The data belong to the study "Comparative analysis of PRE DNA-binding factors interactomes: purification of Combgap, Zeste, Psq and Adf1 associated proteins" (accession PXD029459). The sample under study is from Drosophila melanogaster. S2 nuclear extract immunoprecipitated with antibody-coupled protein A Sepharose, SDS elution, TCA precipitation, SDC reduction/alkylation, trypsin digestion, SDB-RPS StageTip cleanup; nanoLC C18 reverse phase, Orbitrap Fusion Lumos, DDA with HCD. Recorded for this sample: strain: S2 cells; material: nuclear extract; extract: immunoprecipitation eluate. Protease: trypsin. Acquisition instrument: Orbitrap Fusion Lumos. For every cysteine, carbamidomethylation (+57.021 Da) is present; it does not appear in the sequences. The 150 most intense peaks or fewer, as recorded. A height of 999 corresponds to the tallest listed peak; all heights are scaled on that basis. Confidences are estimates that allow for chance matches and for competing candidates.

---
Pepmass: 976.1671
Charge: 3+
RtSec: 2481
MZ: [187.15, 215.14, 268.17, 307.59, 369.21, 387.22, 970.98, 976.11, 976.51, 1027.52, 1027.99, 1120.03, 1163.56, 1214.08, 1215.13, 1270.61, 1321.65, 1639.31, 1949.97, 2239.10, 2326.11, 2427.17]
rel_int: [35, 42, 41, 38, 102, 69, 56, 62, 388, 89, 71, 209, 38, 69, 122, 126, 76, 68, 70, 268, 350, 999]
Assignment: LTATITSGQINTHAQHIAQFCSQSLAK
Assignment confidence: high, 90%
Mods: only the fixed ones
Monoisotopic mass: 2925.4767 Da
Matched intensity: 76%
Bond coverage: 7 of 26
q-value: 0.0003
Order taken from the database: L1-T2, A3-T4, G8-Q9, N11-K27
Ion assignments:
mz,ion
2427.17,y22
2326.11,y21
2239.10,y20
1120.03,y20++
1270.61,y23++
369.21,b4-H2O
1027.52,y18++
1321.65,b13-NH3
1214.08,y22++
387.22,b4
970.98,y17++
215.14,b2
268.17,b3-H2O
1163.56,y21++
187.15,a2